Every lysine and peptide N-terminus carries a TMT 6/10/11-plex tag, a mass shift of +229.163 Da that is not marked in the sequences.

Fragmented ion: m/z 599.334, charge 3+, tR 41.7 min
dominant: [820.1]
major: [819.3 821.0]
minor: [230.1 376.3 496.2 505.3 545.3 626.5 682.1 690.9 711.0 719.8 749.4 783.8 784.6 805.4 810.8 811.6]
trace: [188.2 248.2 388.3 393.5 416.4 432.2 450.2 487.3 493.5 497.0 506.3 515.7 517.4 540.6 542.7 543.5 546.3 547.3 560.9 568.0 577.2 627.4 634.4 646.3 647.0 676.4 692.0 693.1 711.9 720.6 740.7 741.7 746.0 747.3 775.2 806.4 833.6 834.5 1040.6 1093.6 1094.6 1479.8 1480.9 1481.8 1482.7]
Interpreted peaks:
376.3 → y1 +K
505.3 → y2 +E
634.4 → y3 +E
496.2 → y4^2 +K
560.9 → y5^2 +E
626.5 → y6^2 +M
690.9 → y7^2 +E
416.4 → b1 +W
545.3 → b2 +E
676.4 → b3 +M
805.4 → b4 +E
646.3 → b6^2 +KE
711.0 → b7^2 +E
682.1 → y7-H2O^2
506.3 → y2 13C
546.3 → b2 13C
806.4 → b4 13C
Match: WEMEKEEK (confidence 0.99)
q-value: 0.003 | Source protein: GRIP1-associated protein 1 (GRIPAP1, Q4V328) | Residues: 196-203 | Organism: Homo sapiens | Precursor neutral mass: 1794.980 Da | Order not shown by the fragments: none

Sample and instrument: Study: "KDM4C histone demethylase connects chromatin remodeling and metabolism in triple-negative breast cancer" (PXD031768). Organism: Homo sapiens. The sample: extract: KDM4C chromatin immunoprecipitation (RIME). Proteins were proteolysed with trypsin. Setup: LTQ Orbitrap Velos, CID. Low-resolution MS/MS; allow 0.5 m/z on fragment masses.